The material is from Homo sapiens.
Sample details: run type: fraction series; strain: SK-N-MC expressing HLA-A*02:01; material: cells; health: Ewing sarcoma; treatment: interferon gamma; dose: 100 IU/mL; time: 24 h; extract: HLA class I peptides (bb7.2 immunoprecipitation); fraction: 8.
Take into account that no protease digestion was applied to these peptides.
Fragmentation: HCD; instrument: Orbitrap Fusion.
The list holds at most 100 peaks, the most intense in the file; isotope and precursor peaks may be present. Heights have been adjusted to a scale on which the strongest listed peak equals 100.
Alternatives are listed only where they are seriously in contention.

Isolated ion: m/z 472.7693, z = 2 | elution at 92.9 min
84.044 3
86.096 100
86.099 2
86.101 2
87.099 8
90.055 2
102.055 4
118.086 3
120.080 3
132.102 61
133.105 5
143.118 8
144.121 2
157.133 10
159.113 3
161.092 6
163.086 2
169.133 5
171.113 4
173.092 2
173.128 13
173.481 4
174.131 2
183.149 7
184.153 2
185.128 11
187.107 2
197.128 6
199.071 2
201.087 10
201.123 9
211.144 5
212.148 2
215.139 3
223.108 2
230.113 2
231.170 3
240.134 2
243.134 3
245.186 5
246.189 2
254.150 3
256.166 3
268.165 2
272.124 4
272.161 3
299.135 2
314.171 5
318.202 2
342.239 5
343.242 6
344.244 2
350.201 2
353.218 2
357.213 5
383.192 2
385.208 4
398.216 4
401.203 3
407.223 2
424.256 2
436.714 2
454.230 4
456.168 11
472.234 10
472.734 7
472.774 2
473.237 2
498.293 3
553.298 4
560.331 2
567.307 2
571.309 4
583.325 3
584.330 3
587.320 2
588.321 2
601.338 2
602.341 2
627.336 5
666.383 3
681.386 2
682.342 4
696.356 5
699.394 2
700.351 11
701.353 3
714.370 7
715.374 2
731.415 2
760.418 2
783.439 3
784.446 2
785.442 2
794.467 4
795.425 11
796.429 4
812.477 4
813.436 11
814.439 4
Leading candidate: ALAELESVL
Confidence in the match: probable, 95%
Modified residues: none
Elemental formula: C42H73N9O15
Calculated mass: 943.5226 Da
Mass error: +1.5 ppm
Bonds covered: 7 of 8
Protein: MAD2L1-binding protein (MAD2L1BP, Q15013)
Protein's organism: Homo sapiens
Order taken from the database: A1-L2
Peaks accounted for: 132.102 -> y1 +L; 231.170 -> y2 +V; 318.202 -> y3 +S; 560.331 -> y5 +LE; 760.418 -> y7 +AE; 185.128 -> b2 +AL; 256.166 -> b3 +A; 385.208 -> b4 +E; 498.293 -> b5 +L; 627.336 -> b6 +E; 714.370 -> b7 +S; 813.436 -> b8 +V; 696.356 -> b7-18; 795.425 -> b8-18; 157.133 -> a2; 357.213 -> a4; 785.442 -> a8; 159.113 -> int(SV-28); 173.092 -> int(AE-28); 187.107 -> int(SV); 201.087 -> int(AE); 215.139 -> int(EL-28); 243.134 -> int(EL); 314.171 -> int(LAE); 84.044 -> Imm-E-18; 86.096 -> Imm-L/I; 102.055 -> Imm-E; 87.099 -> Imm-L/I isotope; 133.105 -> y1 isotope; 715.374 -> b7 isotope; 796.429 -> b8-18 isotope; 814.439 -> b8 isotope
Another precursor seems to contribute: SLAEAVEIL [z=2] - 201.123 -> b2; 245.186 -> y2; 272.161 -> b3; 401.203 -> b4; 571.309 -> b6; 700.351 -> b7